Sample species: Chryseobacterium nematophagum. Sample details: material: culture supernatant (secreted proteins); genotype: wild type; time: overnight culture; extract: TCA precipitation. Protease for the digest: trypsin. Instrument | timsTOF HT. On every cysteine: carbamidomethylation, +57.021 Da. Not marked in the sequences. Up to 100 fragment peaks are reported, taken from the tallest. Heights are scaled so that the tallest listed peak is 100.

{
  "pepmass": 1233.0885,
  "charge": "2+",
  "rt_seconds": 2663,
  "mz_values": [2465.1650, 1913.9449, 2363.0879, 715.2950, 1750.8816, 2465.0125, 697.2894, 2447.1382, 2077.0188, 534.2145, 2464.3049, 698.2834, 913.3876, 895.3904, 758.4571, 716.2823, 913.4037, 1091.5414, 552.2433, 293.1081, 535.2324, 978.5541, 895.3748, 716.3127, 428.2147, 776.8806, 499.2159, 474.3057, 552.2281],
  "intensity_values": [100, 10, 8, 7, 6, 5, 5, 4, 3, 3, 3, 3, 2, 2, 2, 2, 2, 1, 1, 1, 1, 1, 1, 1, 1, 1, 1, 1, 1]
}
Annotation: b5-18 (534.2145), b5 (552.2281), b6-18 (697.2894), b6 (715.2950), y14^2+ (776.8806), b8-18 (895.3904), b8 (913.3876), y16 (1750.8816), y17 (1913.9449), y18 (2077.0188), p (2465.1650)
First choice: Q(deam)SATYYPTPNSNYGYGNINVLK, probability 50% / another sequence or form, probability 50%